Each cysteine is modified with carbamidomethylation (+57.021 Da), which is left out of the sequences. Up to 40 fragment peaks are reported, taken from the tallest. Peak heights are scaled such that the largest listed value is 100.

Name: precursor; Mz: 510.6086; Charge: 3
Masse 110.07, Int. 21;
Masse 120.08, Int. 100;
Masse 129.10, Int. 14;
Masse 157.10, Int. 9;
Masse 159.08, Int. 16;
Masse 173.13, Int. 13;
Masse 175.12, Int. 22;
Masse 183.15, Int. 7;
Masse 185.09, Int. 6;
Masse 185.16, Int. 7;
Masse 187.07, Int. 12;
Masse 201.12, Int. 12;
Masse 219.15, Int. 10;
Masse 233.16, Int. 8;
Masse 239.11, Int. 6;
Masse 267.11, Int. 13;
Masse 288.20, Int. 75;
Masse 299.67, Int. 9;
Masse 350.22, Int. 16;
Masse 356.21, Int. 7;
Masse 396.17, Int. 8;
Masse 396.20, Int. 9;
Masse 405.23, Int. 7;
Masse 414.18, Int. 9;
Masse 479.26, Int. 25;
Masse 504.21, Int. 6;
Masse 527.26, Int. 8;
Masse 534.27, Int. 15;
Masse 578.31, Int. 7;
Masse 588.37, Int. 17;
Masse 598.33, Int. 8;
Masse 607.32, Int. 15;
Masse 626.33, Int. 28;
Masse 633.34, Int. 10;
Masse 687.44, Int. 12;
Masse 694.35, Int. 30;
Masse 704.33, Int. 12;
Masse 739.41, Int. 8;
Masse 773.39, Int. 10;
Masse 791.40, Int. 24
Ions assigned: 110.07 immonium H, 120.08 immonium F, 157.10 int. PS-CO, 175.12 y(1), 185.09 int. PS, 185.16 a(2), 239.11 int. HE-CO, 267.11 int. HE, 288.20 y(2), 350.22 b(3), 396.17 int. HEF-H2O, 396.20 y(7)++, 414.18 int. HEF, 479.26 b(4), 504.21 int. PSGFD, 527.26 int. IHEF, 598.33 a(5), 607.32 y(5), 626.33 b(5), 694.35 y(6), 739.41 b(6), 773.39 y(7)-H2O, 791.40 y(7)
Assignment: VIHEFIPSGFDIR (prob. 0.99)
Mods: none | Formula: C72H108N18O19 | Mass error: +0.1 ppm | Share of listed intensity explained: 71% | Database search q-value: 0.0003 | From protein: 3'-phosphate/5'-hydroxy nucleic acid ligase (Cthe_0250, A3DC10)

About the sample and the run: Conditions of this sample: organism: SEM1b microbial consortium (Ruminiclostridium thermocellum, Coprothermobacter proteolyticus, Methanothermobacter thermautotrophicus and others); material: cells from culture; medium: spruce cellulose medium; time: 18 h. Protease: trypsin. Peptides were fragmented with HCD and the spectra were recorded on Q Exactive.